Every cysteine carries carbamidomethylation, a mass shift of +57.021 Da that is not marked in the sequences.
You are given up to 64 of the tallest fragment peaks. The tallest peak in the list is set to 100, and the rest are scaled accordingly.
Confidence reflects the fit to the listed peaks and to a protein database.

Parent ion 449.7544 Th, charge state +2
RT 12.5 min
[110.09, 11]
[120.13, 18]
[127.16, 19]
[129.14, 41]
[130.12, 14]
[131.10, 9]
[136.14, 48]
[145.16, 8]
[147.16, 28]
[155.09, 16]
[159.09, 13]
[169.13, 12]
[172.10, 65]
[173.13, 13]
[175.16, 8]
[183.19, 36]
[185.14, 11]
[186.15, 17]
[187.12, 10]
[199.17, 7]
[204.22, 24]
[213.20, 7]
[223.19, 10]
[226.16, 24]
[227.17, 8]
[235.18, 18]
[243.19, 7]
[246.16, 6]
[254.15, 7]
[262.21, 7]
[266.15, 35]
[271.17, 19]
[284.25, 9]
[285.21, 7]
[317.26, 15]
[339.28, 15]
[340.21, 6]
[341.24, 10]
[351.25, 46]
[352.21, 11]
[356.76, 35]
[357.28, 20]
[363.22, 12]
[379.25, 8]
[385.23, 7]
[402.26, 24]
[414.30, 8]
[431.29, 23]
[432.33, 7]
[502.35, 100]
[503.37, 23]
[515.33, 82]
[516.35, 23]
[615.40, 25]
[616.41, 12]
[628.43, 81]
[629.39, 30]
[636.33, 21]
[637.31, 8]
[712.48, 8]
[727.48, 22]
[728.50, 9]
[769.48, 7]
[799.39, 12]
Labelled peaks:
  147.16 y1 +K
  204.22 y2 +G
  317.26 y3 +L
  431.29 y4 +N
  502.35 y5 +A
  615.40 y6 +I
  712.48 y7 +P
  356.76 y7++
  769.48 y8 +G
  385.23 y8++
  284.25 b3 +EGP
  129.14 y1-H2O
  186.15 y2-H2O
  414.30 y4-NH3
  169.13 b2-H2O
  266.15 b3-H2O
  379.25 b4-H2O
  159.09 a2
  432.33 y4 isotope
  503.37 y5 isotope
  616.41 y6 isotope
Possible peptides:
* EGPIANLGK: 0.99
Modified residues: none; Chemical formula: C39H67N11O13; Calculated mass: 897.4920 Da; Precursor mass error: +2.5 ppm; Intensity explained: 35%; Bond coverage: 8 of 8; Protein match: Geranylgeranyl reductase (Nmar_0631, A9A398); Position in protein: 239-247; Organism: Nitrosopumilus maritimus; Precursor neutral mass: 897.494 Da

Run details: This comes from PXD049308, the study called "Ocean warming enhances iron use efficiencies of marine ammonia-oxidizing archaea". The origin of the sample is Nitrosopumilus maritimus SCM1. Peptides were produced with trypsin as the protease. Mass spectrometer: Orbitrap Fusion. Low-resolution MS/MS; allow 0.5 m/z on fragment masses.